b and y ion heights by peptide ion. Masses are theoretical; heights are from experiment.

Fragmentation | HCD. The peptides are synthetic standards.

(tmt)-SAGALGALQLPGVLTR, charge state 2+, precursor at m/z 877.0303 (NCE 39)
175.1190(70) (y1)
276.1666(16) (y2)
317.2022(93) (b1)
388.2393(55) (b2)
389.2507(20) (y3)
445.2608(54) (b3)
516.2979(100) (b4)
545.3406(6) (y5)
629.3820(48) (b5)
642.3933(68) (y6)
686.4034(37) (b6)
755.4774(18) (y7)
757.4406(58) (b7)
870.5247(33) (b8)
883.5359(15) (y8)
996.6201(14) (y9)
998.5832(42) (b9)
1067.6571(12) (y10)
1111.6672(24) (b10)
1124.6786(38) (y11)
1237.7627(15) (y12)
1265.7415(2) (b12)
1308.7998(5) (y13)
1364.8099(1) (b13)
1365.8213(14) (y14)
1436.8584(9) (y15)

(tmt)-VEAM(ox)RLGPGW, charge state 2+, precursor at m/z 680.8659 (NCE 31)
329.2386(100) (b1)
359.1714(100) (y3)
416.1928(50) (y4)
458.2812(75) (b2)
529.3184(50) (b3)
685.3780(25) (y6)
1032.4932(25) (y9)

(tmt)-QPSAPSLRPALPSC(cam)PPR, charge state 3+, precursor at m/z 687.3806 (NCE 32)
175.1190(5) (y1)
357.1736(4) (y6^2+)
358.2288(53) (b1)
369.2245(5) (y3)
497.7606(3) (y9^2+)
533.8140(39) (b8^2+)
542.3136(2) (b3)
575.8111(2) (y10^2+)
613.3507(13) (b4)
617.8589(2) (b10^2+)
632.3531(3) (y11^2+)
674.4009(9) (b11^2+)
713.3399(17) (y6)
724.3956(6) (y13^2+)
766.4434(5) (b13^2+)
797.4355(5) (b6)
803.4301(2) (y15^2+)
826.4240(2) (y7)
846.4587(22) (b14^2+)
851.9565(100) (y16^2+)
910.5195(2) (b7)
943.5114(4) (b16^2+)
994.5139(25) (y9)

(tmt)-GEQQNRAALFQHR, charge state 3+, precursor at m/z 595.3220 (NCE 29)
175.1190(100) (y1)
287.1917(2) (b1)
312.1779(8) (y2)
350.6981(3) (y5^2+)
386.2166(4) (y6^2+)
416.2343(20) (b2)
440.2365(5) (y3)
471.7514(33) (b6^2+)
507.2699(5) (b7^2+)
542.7885(4) (b8^2+)
544.2928(6) (b3)
556.8073(6) (y9^2+)
587.3049(15) (y4)
599.3305(10) (b9^2+)
672.3514(11) (b4)
672.8647(10) (b10^2+)
684.8658(38) (y11^2+)
700.3889(8) (y5)
736.8940(34) (b11^2+)
771.4260(13) (y6)
805.4235(95) (b12^2+)
842.4631(17) (y7)

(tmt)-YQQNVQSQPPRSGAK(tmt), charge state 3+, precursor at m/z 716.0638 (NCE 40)
376.2757(48) (y1)
393.2336(69) (b1)
471.2901(43) (y7^2+)
504.3343(30) (y3)
521.2921(42) (b2)
578.8354(18) (y9^2+)
591.3663(54) (y4)
642.8647(19) (y10^2+)
649.3507(39) (b3)
692.3989(19) (y11^2+)
763.3936(100) (b4)
813.4497(12) (y13^2+)
862.4620(56) (b5)
877.4789(35) (y14^2+)
941.5730(58) (y7)
990.5206(27) (b6)
1077.5526(16) (b7)
1156.6636(21) (y9)
1205.6112(30) (b8)

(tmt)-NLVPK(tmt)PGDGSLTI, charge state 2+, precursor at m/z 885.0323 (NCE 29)
233.1496(1) (y2)
344.2131(12) (b1)
457.2972(28) (b2)
554.3682(2) (b6^2+)
556.3656(74) (b3)
582.8789(3) (b7^2+)
607.3531(2) (y10^2+)
640.3923(100) (b8^2+)
668.9031(3) (b9^2+)
712.4191(14) (b10^2+)
759.3883(16) (y8)
768.9611(26) (b11^2+)
819.4850(26) (b12^2+)
1010.6763(7) (b5)
1213.6990(30) (y10)
1312.7673(4) (y11)
1425.8514(2) (y12)

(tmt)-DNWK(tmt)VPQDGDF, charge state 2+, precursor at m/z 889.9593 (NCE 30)
166.0863(1) (y1)
345.1971(21) (b1)
459.2401(7) (b2)
551.3265(54) (b5^2+)
581.2202(1) (y5)
599.8528(3) (b6^2+)
645.3194(5) (b3)
663.8821(18) (b7^2+)
678.2729(35) (y6)
721.3956(100) (b8^2+)
749.9064(6) (b9^2+)
777.3414(4) (y7)
807.4199(52) (b10^2+)
1002.5773(16) (b4)
1101.6458(20) (b5)
1134.5992(3) (y8)
1434.7214(3) (y10)

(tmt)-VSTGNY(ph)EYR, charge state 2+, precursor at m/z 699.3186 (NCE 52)
175.1190(100) (y1)
329.2386(51) (b1)
338.1823(64) (y2)
416.2707(28) (b2)
467.2249(5) (y3)
517.3184(15) (b3)
574.3398(23) (b4)
688.3827(27) (b5)
710.2545(2) (y4)
881.3189(2) (y6)
931.4124(1) (b6)

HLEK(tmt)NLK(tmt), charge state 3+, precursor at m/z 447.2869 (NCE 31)
251.1503(30) (b2)
369.2290(10) (b4^2+)
376.2757(20) (y1)
380.1928(2) (b3)
426.2505(8) (b5^2+)
480.8340(23) (y4^2+)
482.7925(6) (b6^2+)
489.3598(6) (y2)
545.3552(100) (y5^2+)
601.8973(79) (y6^2+)
603.4027(13) (y3)

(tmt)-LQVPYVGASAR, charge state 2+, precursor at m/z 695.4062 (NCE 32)
175.1190(28) (y1)
246.1561(3) (y2)
333.1881(2) (y3)
343.2543(45) (b1)
404.2252(2) (y4)
410.7192(1) (y8^2+)
460.2534(1) (y9^2+)
461.2467(7) (y5)
471.3128(74) (b2)
560.3151(4) (y6)
570.3813(66) (b3)
667.4340(2) (b4)
723.3784(4) (y7)
820.4312(100) (y8)
830.4974(22) (b5)
919.4996(26) (y9)
929.5658(14) (b6)
986.5872(7) (b7)
1047.5582(46) (y10)
1057.6244(8) (b8)
1144.6564(5) (b9)
1215.6935(7) (b10)

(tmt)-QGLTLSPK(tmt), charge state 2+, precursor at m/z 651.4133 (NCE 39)
358.2288(38) (b1)
376.2757(19) (y1)
415.2502(25) (b2)
473.3285(100) (y2)
528.3343(30) (b3)
560.3605(43) (y3)
629.3820(40) (b4)
673.4446(17) (y4)
742.4661(25) (b5)
774.4922(18) (y5)
829.4981(32) (b6)
887.5764(4) (y6)
944.5978(16) (y7)

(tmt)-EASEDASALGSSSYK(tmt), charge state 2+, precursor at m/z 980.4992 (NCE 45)
359.2128(97) (b1)
376.2757(40) (y1)
430.2499(41) (b2)
517.2819(28) (b3)
539.3391(17) (y2)
600.3271(3) (y10^2+)
626.3711(12) (y3)
646.3245(24) (b4)
713.4031(6) (y4)
761.3515(100) (b5)
800.4351(5) (y5)
832.3886(26) (b6)
857.4566(10) (y6)
919.4206(28) (b7)
970.5406(3) (y7)
990.4578(11) (b8)
1041.5778(2) (y8)
1103.5417(3) (b9)
1128.6099(2) (y9)
1160.5632(1) (b10)